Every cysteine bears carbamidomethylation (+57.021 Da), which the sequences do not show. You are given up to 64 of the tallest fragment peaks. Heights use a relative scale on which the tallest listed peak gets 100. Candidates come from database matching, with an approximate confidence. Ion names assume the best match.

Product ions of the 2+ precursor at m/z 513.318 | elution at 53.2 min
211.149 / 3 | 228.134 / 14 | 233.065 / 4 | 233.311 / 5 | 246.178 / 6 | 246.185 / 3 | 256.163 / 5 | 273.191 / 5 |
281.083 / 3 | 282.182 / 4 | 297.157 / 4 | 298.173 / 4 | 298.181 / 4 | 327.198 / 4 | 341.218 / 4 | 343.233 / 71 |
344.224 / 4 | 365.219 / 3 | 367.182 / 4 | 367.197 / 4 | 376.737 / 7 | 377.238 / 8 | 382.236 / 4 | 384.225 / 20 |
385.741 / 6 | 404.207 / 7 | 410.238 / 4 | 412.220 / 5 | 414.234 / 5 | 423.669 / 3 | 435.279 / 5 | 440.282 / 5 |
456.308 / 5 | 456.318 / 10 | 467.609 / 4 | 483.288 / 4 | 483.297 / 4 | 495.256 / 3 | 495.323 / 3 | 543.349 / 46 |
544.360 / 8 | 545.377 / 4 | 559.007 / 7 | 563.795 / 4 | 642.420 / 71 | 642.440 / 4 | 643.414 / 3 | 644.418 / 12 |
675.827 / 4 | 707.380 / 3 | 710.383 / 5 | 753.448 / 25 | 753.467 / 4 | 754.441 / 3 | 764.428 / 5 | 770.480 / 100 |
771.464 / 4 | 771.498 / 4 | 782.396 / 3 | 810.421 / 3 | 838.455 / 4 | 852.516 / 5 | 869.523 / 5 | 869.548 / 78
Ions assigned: 246.178 y_2 +VK; 343.233 y_3 +P; 456.318 y_4 +I; 543.349 y_5 +S; 642.420 y_6 +V; 770.480 y_7 +Q; 385.741 y_7^2+; 869.548 y_8 +V; 435.279 y_8^2+; 256.163 b_2 +[Carbamyl]-IV; 384.225 b_3 +Q; 483.288 b_4 +V; 753.448 y_7-NH3; 376.737 y_7-H2O^2+; 852.516 y_8-NH3; 367.197 b_3-NH3; 228.134 int(VQ); 414.234 int(VQVS)
Best match: [Carbamyl]-IVQVSIPVK
ID confidence: 0.85
Bonds covered: 7 of 8 | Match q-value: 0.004 | From protein: Glutamate dehydrogenase (NEF87_004432, A0ABY6HZ48) | Protein positions: 38-46 | Taxon: Candidatus Lokiarchaeum | Order not shown by the fragments: V8-K9

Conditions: The material is from Candidatus Lokiarchaeum ossiferum. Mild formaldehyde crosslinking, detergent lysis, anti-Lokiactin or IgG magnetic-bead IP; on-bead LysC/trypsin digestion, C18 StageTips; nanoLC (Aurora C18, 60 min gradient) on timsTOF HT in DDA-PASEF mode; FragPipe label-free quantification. Sample conditions: material: formaldehyde-crosslinked cell lysate; treatment: IgG beads (control); extract: immunoprecipitation, on-bead digest. Proteins were proteolysed with trypsin. The peptides were measured on timsTOF HT.